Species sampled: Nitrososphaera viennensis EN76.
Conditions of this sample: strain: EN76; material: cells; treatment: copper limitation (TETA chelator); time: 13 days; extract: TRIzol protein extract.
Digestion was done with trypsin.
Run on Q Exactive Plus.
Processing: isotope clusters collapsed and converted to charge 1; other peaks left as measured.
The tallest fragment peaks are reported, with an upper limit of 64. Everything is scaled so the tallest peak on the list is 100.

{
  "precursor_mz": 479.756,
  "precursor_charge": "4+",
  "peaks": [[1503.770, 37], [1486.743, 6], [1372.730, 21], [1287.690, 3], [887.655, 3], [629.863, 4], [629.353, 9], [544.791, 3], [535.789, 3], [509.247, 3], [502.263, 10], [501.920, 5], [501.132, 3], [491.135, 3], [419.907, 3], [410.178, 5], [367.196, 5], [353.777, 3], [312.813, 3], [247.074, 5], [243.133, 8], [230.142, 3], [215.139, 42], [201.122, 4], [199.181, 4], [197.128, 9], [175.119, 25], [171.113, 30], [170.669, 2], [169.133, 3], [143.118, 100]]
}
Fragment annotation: 143.118 a2; 171.113 b2; 175.119 y1; 197.128 LT-18 internal; 215.139 LT internal; 230.142 y3^2+; 243.133 EI internal; 247.074 MD internal; 419.907 y10^3+; 501.920 y12^3+; 535.789 y8-17^2+; 629.353 y10^2+; 1372.730 y11; 1486.743 y12-17; 1503.770 y12
Likeliest peptide: AVEIMDAVLTREEQRR (good)
Monoisotopic mass: 1914.9945 Da; Cleavages seen: 6 of 15; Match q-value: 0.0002; From protein: Acetylornithine and succinylornithine aminotransferase (argD1, A0A060HL43); Order not fixed by the main ion series: A1-V2, E3-I4, A7-E13, Q14-R15